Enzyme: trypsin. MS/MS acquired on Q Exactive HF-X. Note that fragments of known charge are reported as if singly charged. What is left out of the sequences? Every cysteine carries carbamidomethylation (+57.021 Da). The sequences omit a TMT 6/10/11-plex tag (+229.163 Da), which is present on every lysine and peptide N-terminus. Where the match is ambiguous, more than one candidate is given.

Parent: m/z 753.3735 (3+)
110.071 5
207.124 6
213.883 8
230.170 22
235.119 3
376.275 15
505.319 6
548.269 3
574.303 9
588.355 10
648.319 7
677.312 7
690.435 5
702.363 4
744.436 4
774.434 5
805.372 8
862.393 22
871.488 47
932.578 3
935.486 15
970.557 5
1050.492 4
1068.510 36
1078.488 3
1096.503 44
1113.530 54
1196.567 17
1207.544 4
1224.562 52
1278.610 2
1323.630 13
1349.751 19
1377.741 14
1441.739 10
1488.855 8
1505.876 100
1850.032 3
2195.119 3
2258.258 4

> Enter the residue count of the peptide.
15 amino acid residues.

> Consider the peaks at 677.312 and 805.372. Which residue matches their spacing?
The gap amounts to 128.060; the matching residue is glutamine (Q) at residue mass 128.059.

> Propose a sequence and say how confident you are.
GTCEQGPHQVPWM[Oxidation]EK - 99%

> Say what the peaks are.
110.071 Imm-H | 230.170 whole tag | 376.275 y1 | 505.319 y2 | 548.269 b3 | 588.355 y3-CH4SO | 677.312 b4 | 774.434 y4-CH4SO | 805.372 b5 | 862.393 b6 | 871.488 y5-CH4SO | 935.486 y5 | 970.557 y6-CH4SO | 1068.510 a8 | 1078.488 b8-H2O | 1096.503 b8 | 1196.567 a9 | 1207.544 b9-NH3 | 1224.562 b9 | 1323.630 b10

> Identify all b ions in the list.
b3, b4, b5, b6, b8, b9 and b10.

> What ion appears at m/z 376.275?
The identity of the m/z 376.275 peak is y1: the last residue (K), charge 1+.

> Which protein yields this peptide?
Progranulin (GRN, P28799), residues 333 to 347.